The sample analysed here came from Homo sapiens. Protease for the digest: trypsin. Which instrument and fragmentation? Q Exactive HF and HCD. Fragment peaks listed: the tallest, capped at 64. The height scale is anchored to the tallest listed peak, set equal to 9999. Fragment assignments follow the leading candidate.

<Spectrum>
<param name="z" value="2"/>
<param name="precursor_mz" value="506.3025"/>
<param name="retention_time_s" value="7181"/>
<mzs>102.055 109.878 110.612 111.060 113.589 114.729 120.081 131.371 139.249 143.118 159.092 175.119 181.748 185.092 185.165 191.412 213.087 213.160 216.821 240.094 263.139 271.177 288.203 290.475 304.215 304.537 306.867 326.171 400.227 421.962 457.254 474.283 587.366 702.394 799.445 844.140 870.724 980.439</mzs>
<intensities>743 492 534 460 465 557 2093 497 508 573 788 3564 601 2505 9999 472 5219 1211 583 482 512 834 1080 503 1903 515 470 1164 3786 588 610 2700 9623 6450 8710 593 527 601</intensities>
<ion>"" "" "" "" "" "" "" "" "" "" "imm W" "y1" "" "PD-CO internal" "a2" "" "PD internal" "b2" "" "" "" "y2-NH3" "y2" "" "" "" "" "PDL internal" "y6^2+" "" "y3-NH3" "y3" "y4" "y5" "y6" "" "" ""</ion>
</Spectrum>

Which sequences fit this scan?
LVPDLWIR
Chance of being right: 99%
Alternatives: n/a

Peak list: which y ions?
y1, y2, y3, y4, y5 and y6.